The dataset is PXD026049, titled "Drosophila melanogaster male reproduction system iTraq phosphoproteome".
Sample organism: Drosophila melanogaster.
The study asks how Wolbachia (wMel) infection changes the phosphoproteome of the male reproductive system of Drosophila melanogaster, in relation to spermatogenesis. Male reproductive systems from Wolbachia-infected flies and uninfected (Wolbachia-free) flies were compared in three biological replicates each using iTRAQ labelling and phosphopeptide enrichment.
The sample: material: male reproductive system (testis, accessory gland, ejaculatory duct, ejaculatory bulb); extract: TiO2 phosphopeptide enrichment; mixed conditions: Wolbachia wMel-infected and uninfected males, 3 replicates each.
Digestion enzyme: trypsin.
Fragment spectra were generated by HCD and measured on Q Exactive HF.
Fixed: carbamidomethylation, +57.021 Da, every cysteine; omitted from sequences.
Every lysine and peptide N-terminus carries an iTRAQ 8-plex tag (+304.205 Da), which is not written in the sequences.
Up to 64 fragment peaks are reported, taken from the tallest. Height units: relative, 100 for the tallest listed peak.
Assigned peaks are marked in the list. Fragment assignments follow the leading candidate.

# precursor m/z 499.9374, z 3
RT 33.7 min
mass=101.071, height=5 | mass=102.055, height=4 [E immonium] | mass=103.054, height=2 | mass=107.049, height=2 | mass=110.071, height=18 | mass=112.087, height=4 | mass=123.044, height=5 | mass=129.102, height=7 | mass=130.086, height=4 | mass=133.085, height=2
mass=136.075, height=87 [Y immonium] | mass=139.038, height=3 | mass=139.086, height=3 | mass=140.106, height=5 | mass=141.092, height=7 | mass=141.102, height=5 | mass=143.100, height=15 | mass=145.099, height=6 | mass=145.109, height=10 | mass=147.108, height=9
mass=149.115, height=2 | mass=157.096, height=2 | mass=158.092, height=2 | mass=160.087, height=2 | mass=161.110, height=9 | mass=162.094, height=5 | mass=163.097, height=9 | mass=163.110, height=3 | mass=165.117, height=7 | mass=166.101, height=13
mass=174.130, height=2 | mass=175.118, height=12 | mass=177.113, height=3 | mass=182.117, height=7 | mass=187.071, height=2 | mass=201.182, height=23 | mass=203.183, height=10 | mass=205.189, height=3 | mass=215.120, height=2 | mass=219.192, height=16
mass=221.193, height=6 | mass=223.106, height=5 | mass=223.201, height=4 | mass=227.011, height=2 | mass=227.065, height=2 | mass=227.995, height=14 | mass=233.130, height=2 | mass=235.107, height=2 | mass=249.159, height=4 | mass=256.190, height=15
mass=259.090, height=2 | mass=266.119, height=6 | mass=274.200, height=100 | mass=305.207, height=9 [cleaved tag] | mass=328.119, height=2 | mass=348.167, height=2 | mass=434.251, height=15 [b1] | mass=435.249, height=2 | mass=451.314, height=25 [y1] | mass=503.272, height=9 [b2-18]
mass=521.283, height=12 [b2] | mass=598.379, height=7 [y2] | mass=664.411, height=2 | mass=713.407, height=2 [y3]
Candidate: ESYTDFK (95%)
Modifications: only the fixed ones
Molecular formula: C54[13C]14H104N14[15N]2O21
Mass error: -4.6 ppm
Intensity explained: 29%
Measured neutral mass: 1496.790 Da
Residues whose order the peaks leave open: Y3-T4